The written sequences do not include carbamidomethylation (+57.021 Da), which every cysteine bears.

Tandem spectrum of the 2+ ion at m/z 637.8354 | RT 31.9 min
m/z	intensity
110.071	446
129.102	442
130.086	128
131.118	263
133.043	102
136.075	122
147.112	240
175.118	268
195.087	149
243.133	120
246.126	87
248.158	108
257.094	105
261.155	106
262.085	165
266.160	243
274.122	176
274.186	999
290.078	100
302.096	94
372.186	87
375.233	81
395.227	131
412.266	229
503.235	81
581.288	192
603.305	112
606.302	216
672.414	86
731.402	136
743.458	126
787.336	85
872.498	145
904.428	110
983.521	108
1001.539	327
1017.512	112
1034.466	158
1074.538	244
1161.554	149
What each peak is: 147.112 is y(1) +K | 412.266 is y(3) +HK | 672.414 is y(5) +FI | 743.458 is y(6) +A | 872.498 is y(7) +E | 1001.539 is y(8) +E | 581.288 is y(9)^2 +C | 274.122 is b(2) +IC | 129.102 is y(1)-18 | 130.086 is y(1)-17 | 983.521 is y(8)-18 | 246.126 is a(2) | 110.071 is immonium H | 133.043 is immonium C(cam)
Call: ICEEAFIHKK, probable
Elemental formula: C57H91N15O16S
Share of listed intensity explained: 38%
Backbone bonds with an ion: 7 of 9
Protein match: oxoglutarate dehydrogenase (succinyl-transferring) (MEDL_47223, A0A8S3TLU8)
Location: 319-328
Measured neutral mass: 1273.656 Da
Order taken from the database: F6-I7, H8-K9

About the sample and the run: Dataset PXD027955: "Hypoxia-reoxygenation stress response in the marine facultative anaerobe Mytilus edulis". The sample material stems from Mytilus edulis. Sample details: material: digestive gland mitochondria; extract: phosphoprotein enrichment; treatment: normoxic control. Protease for the digest: trypsin. Mass spectrometer: Q Exactive.